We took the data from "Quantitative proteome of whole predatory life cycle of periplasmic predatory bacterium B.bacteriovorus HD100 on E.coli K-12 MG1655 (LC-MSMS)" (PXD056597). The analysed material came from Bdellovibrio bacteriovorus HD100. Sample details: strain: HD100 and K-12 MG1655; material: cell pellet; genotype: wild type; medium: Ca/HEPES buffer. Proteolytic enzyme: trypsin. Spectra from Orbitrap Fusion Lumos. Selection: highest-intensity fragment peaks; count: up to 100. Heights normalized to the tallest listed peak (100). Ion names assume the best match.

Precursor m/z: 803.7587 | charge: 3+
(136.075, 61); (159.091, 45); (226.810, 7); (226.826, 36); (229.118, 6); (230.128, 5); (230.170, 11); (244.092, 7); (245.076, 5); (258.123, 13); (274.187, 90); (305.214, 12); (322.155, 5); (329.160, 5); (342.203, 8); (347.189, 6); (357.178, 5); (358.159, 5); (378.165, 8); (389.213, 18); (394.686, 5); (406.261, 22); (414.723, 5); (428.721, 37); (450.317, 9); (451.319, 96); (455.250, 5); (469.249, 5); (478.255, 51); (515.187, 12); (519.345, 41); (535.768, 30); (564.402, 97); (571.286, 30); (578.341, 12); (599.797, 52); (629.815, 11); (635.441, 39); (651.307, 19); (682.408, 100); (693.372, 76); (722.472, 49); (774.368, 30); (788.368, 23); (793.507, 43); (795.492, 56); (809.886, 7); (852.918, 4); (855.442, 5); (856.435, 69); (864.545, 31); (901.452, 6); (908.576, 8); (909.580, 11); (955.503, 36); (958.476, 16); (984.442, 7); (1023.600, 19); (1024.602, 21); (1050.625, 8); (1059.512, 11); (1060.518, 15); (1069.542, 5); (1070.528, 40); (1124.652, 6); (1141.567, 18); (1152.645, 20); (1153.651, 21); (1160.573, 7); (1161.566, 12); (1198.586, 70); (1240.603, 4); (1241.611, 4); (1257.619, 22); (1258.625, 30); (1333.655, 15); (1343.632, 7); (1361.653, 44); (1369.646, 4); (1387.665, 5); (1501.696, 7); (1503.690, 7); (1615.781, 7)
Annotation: immonium Y at 136.075, y2 at 274.187, cleaved tag at 305.214, int. ILD at 342.203, int. PTTG at 357.178, int. LDE at 358.159, y3 at 389.213, y6++ at 394.686, b1 at 406.261, int. HFDD at 515.187, b2 at 519.345, y5 at 651.307, b3 at 682.408, y6 at 788.368, b4 at 795.492, y7 at 901.452, b5 at 908.576, y8 at 958.476, b6 at 1023.600, b6 isotope at 1024.602, y9 at 1059.512, y9 isotope at 1060.518, a7 at 1124.652, b7 at 1152.645, b7 isotope at 1153.651, y10 at 1160.573, y11-NH3 at 1240.603, y11-NH3 isotope at 1241.611, y11 at 1257.619, y11 isotope at 1258.625, y12-NH3 at 1369.646, y13 at 1501.696
ID: (+304.21)-TLYILDEPTTGLHFDDVR
Reliability: almost certain, 99%
Modifications: a TMTpro tag on the N-terminus
Formula: C103[13C]7H170N24[15N]2O34
Monoisotopic mass: 2408.2548 Da
Share of listed intensity explained: 36%
Bonds covered: 15 of 17
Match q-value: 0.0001
Order taken from the database: F14-D15, V17-R18